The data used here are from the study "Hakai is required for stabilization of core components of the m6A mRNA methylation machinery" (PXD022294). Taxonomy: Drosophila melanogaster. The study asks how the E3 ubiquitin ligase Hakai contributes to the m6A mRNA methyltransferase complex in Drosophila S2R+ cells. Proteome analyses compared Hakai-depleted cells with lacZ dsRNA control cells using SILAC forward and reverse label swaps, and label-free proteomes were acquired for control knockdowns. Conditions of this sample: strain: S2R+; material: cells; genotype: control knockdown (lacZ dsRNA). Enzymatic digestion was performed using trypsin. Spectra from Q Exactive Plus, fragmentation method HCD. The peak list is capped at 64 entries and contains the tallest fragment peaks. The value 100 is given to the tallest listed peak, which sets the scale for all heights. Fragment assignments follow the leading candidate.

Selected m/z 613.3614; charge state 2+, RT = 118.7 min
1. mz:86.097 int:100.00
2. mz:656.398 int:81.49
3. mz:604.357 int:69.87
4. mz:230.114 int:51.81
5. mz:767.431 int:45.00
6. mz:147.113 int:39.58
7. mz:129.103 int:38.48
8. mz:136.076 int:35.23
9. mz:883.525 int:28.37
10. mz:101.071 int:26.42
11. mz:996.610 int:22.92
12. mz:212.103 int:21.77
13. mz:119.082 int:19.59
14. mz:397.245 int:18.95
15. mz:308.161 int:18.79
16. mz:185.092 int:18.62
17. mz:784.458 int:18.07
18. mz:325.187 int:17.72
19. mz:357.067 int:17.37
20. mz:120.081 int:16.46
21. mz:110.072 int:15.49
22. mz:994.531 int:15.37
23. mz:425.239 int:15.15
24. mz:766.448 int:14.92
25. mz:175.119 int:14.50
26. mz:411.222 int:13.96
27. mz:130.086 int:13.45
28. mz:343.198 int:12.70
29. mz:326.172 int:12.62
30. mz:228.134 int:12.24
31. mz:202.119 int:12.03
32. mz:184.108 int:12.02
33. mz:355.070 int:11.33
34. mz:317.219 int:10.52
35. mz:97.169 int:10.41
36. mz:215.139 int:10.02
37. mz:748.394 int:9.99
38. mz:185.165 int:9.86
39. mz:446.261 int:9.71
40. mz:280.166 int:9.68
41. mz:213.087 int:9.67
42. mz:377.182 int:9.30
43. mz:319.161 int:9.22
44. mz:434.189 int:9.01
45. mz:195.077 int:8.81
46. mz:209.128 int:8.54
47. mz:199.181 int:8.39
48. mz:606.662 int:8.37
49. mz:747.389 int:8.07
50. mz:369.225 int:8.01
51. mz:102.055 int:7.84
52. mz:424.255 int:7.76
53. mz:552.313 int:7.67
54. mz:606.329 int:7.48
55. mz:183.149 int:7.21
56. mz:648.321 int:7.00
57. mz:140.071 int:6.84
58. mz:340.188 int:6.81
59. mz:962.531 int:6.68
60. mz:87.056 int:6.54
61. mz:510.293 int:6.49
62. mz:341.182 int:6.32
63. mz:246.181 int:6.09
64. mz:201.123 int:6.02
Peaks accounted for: y1 +K (147.113) | y2 +V (246.181) | y3 +A (317.219) | y4 +E (446.261) | y6 +PL (656.398) | y7 +Q (784.458) | y8 +V (883.525) | y9 +L (996.610) | b2 +QT (230.114) | b3 +L (343.198) | y1-H2O (129.103) | y1-NH3 (130.086) | y7-H2O (766.448) | y7-NH3 (767.431) | b2-H2O (212.103) | b2-NH3 (213.087) | b3-H2O (325.187) | b3-NH3 (326.172) | b4-H2O (424.255) | b4-NH3 (425.239) | b5-H2O (552.313) | b9-H2O (962.531) | a1 (101.071) | a2 (202.119) | precursor-H2O^2+ (604.357) | internal-TL (215.139) | internal-VQ (228.134) | internal-PLE (340.188) | internal-PLEA (411.222) | internal-PLEAV (510.293) | immonium L/I (86.097) | immonium E (102.055)
Candidate: QTLVQPLEAVK (0.99)
Modifications: none
Formula: C55H96N14O17
Calculated mass: 1224.7078 Da
Precursor mass error: +0.4 ppm
Observed mass: 1224.708 Da